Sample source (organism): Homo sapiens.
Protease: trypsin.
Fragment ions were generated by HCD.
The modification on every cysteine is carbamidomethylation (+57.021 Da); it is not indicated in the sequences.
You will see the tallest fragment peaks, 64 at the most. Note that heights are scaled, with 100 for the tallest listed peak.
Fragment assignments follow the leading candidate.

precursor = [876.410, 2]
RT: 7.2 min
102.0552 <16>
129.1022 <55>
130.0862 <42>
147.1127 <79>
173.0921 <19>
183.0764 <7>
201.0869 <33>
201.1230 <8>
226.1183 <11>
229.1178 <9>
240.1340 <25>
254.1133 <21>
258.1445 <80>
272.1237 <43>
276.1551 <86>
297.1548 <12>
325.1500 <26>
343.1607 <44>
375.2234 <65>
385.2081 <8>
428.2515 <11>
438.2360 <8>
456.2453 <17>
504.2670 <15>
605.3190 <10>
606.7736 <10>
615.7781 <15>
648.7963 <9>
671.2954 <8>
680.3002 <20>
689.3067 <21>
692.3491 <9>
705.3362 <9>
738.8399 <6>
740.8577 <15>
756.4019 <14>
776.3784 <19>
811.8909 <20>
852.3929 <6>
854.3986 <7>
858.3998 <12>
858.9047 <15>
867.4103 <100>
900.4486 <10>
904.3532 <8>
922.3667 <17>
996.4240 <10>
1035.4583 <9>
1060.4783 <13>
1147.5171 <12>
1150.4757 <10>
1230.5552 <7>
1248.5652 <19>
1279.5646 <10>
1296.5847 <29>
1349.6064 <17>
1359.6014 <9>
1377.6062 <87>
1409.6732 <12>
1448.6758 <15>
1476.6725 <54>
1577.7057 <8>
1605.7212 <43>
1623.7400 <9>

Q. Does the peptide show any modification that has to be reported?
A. Negative.

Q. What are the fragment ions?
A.
867.4103 → precursor-H2O++
1377.6062 → b14
276.1551 → y2
258.1445 → y2-H2O
147.1127 → y1
375.2234 → y3
129.1022 → y1-H2O
1476.6725 → b15
343.1607 → b4
272.1237 → b3
1605.7212 → b16
130.0862 → y1-NH3
201.0869 → b2
1296.5847 → y12
325.1500 → b4-H2O
254.1133 → b3-H2O
689.3067 → b14++
680.3002 → b14-H2O++
811.8909 → y16++
173.0921 → a2
1248.5652 → b13
776.3784 → y15++
456.2453 → b5
1349.6064 → a14
102.0552 → a1
740.8577 → y14++
504.2670 → y4
1448.6758 → a15
615.7781 → b13-H2O++
756.4019 → b8
1060.4783 → b11
1147.5171 → b12
1409.6732 → y13
428.2515 → a5
605.3190 → y5
1279.5646 → y12-NH3
996.4240 → y9
900.4486 → b10
1359.6014 → b14-H2O
229.1178 → int(EV)
692.3491 → y6
648.7963 → y12++
705.3362 → y13++
438.2360 → b5-H2O
201.1230 → int(EV-CO)
183.0764 → b2-H2O
1230.5552 → b13-H2O
738.8399 → b15++

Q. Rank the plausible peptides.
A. EAAALGSRGSCSTEVEK 90%

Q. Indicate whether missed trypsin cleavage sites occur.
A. 1 found, after R8.

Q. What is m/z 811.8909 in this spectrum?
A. The annotation at m/z 811.8909 is y16++, which stands for the last 16 residues (AAALGSRGSCSTEVEK), charge 2+.

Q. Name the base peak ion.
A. m/z 867.4103 is labelled precursor-H2O++, which refers to the whole peptide after loss of water.